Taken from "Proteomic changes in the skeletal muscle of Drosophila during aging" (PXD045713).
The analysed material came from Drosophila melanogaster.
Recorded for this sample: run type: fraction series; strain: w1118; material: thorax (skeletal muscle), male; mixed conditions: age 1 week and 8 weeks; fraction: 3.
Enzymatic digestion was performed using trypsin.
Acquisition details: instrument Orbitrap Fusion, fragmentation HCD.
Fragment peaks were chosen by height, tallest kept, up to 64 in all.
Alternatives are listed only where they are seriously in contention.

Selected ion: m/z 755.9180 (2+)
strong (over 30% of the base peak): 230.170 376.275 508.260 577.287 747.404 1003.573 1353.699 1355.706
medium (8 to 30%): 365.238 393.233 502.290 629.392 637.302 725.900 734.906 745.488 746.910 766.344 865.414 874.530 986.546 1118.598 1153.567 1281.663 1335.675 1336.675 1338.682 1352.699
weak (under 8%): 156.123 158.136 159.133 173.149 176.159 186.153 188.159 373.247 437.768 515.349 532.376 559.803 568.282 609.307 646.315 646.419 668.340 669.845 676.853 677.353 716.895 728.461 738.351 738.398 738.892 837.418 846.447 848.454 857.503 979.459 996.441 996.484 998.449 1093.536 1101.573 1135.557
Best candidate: [TMT6plex]-YDEEVNRK[TMT6plex]
Certainty: 99%
PTMs: a TMT 6/10/11-plex tag on the N-terminus and a TMT 6/10/11-plex tag on K8; Calculated monoisotopic mass: 1509.8193 Da; Precursor mass error: +1.4 ppm; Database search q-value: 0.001; Measured neutral mass: 1509.821 Da; Order not fixed by the main ion series: none
Marked peaks: 376.275 y1 +K[TMT6plex]; 532.376 y2 +R; 646.419 y3 +N; 745.488 y4 +V; 373.247 y4++; 874.530 y5 +E; 437.768 y5++; 1003.573 y6 +E; 502.290 y6++; 1118.598 y7 +D; 559.803 y7++; 393.233 b1 +[TMT6plex]-Y; 508.260 b2 +D; 637.302 b3 +E; 766.344 b4 +E; 865.414 b5 +V; 979.459 b6 +N; 1135.557 b7 +R; 568.282 b7++; 515.349 y2-NH3; 629.392 y3-NH3; 728.461 y4-NH3; 857.503 y5-NH3; 986.546 y6-NH3; 1101.573 y7-NH3; 365.238 a1; 609.307 a3; 738.351 a4; 837.418 a5; 746.910 precursor-H2O++; 747.404 precursor-NH3++; 230.170 cleaved tag